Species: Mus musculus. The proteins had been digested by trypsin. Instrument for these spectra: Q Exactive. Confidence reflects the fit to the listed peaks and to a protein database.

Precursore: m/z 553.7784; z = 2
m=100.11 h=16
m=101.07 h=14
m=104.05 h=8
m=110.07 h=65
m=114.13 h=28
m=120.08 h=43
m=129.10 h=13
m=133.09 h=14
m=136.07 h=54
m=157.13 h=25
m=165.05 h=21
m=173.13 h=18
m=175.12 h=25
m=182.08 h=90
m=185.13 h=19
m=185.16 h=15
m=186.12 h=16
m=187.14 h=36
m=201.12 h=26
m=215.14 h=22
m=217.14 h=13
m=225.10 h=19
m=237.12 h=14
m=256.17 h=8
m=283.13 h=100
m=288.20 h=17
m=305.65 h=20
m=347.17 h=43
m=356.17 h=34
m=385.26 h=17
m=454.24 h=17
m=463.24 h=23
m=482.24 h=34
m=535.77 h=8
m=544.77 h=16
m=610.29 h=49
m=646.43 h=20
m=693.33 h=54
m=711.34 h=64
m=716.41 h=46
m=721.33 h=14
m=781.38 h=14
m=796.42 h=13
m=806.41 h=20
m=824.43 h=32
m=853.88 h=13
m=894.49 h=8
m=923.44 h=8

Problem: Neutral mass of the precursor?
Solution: The value is 1105.542 Da, the product of (m/z − 1.00728) and 2.

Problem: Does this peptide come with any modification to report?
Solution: Negative.

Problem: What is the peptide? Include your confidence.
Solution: HSSGLQTLTY [confident]

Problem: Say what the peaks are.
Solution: {"y2": 283.13, "y1": 182.08, "Imm-H": 110.07, "b7": 711.34, "Imm-Y": 136.07, "b7-H2O": 693.33, "b6": 610.29, "b7-H2O^2": 347.17, "int TL-CO": 187.14, "b7^2": 356.17, "b5": 482.24, "b8": 824.43, "b9^2": 463.24, "int TL": 215.14, "b6^2": 305.65, "b8-H2O": 806.41, "b2": 225.10, "b9-H2O^2": 454.24, "prec-H2O^2": 544.77, "Imm-Q": 101.07}

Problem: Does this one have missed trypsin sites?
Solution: Count: 0.

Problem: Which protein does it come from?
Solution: Voltage-gated potassium channel regulatory subunit KCNF1 (Kcnf1, Q7TSH7), residues 306 to 315.

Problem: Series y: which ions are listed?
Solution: y1 and y2.